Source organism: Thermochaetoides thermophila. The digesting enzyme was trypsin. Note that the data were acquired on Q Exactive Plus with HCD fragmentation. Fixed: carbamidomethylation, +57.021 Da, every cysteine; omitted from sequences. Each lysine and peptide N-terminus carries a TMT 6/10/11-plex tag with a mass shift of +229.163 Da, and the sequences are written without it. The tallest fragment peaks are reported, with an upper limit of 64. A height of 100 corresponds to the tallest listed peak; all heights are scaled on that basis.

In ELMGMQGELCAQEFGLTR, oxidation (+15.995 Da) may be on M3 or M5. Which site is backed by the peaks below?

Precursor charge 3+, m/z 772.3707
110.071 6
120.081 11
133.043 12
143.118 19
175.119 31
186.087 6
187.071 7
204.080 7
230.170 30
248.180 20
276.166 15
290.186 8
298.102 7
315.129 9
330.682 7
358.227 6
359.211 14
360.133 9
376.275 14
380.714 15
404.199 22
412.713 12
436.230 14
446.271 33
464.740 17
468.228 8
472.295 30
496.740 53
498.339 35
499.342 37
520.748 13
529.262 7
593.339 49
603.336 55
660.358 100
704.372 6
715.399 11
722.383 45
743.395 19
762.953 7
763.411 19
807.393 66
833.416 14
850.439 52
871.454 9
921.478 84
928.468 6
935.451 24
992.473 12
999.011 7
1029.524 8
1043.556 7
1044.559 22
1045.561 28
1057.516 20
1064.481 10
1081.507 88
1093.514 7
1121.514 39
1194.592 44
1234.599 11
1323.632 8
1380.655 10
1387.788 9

The site is M5, that is, ELMGM(ox)QGELCAQEFGLTR. M5 fits b(3) at 603.336 and b(4) at 660.358; the alternative, M3, fails to.

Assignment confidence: 99%
Matched peaks: 120.081 is imm(F) | 133.043 is imm(C(cam)) | 175.119 is y(1) | 186.087 is internal-QG | 187.071 is internal-GE | 230.170 is tag ion | 276.166 is y(2) | 315.129 is internal-QGE | 359.211 is b(1) | 360.133 is internal-CAQ | 446.271 is y(4) | 472.295 is b(2) | 593.339 is y(5) | 603.336 is b(3) | 660.358 is b(4) | 704.372 is y(6)-H2O | 722.383 is y(6) | 743.395 is b(5)-CH4SO | 807.393 is b(5) | 833.416 is y(7)-NH3 | 850.439 is y(7) | 871.454 is b(6)-CH4SO | 921.478 is y(8) | 928.468 is b(7)-CH4SO | 935.451 is b(6) | 992.473 is b(7) | 1057.516 is b(8)-CH4SO | 1064.481 is y(9)-NH3 | 1081.507 is y(9) | 1093.514 is a(8) | 1121.514 is b(8) | 1194.592 is y(10) | 1234.599 is b(9) | 1323.632 is y(11) | 1380.655 is y(12)